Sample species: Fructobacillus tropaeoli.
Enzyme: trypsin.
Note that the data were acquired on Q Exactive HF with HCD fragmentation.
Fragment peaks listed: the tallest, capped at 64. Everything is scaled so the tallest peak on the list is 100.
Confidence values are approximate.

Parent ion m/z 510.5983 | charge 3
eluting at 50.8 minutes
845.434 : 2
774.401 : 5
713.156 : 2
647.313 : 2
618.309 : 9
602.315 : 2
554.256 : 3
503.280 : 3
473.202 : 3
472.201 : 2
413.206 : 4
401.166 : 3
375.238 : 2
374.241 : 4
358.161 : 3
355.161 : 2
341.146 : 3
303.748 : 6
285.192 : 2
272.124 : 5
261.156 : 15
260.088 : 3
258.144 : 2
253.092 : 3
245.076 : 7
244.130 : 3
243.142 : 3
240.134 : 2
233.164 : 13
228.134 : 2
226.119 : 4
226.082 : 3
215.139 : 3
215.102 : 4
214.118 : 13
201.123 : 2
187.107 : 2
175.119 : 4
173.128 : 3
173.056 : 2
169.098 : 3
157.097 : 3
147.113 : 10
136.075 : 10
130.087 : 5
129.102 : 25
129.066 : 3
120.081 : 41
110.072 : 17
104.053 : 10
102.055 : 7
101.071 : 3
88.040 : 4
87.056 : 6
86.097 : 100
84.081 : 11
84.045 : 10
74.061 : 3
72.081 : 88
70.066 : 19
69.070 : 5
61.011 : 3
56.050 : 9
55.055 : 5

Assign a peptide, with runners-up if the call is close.
GGVVDGSIAGVDEINK
Confidence: 99%

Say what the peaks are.
immonium L/I: 86.097
immonium V: 72.081
y1-H2O: 129.102
y2: 261.156
b3: 214.118
immonium K-NH3: 84.081
y1: 147.113
immonium E-H2O: 84.045
y5: 618.309
immonium E: 102.055
int DE: 245.076
a2: 87.056
int VDG: 272.124
y1-NH3: 130.087
y7: 774.401
y3: 374.241
int VD: 215.102
immonium D: 88.040
y2-NH3: 244.130
int GVDE: 401.166
y4: 503.280
int DEI: 358.161
int DGS: 260.088
b7-H2O: 554.256
int GV: 157.097
int AG-CO: 101.071
y4-H2O 2+: 243.142
int AG: 129.066
int SI-CO: 173.128
y1 2+: 74.061
y8: 845.434
int IN: 228.134
int DEIN: 472.201
int GSI: 258.144
int DG: 173.056
int VD-CO: 187.107
int GSI-H2O: 240.134
int SI: 201.123